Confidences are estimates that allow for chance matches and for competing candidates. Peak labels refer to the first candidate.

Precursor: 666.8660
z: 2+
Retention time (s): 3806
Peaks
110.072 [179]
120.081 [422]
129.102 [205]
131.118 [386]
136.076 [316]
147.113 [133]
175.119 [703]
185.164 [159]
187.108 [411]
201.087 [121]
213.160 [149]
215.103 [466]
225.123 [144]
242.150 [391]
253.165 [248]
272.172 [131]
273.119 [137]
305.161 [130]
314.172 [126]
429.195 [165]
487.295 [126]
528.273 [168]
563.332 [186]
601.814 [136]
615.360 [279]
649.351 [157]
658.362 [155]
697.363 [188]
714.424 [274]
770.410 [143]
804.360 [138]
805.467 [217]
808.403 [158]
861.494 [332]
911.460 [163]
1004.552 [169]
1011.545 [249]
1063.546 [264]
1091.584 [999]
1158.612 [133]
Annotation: y1+ 175.119; y5+ 563.332; y7+ 805.467; y9+ 1063.546; b4+ 528.273; b6+ 770.410; b9+ 1011.545; b10+ 1158.612; y2-NH3+ 305.161; y10-NH3++ 601.814; b2-NH3+ 253.165; p-NH3++ 658.362; int(GLA) 242.150; F immonium 120.081
Interpretation: LREELEGLAFR
Assignment confidence: very high, 99%
Modified residues: none; Chemical formula: C59H97N17O18; Monoisotopic mass: 1331.7197 Da; Matched intensity: 36%; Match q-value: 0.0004; From protein: GTP pyrophosphokinase rsh (EHO51_11535, A0A3G8M5R5); Residues: 178-188

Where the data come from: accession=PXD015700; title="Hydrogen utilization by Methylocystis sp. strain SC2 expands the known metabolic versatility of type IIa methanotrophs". This one is from Methylocystis hydrogenophila. Experimental condition: strain: SC2; material: cells. Proteins were proteolysed with trypsin. Acquisition was done on Q Exactive.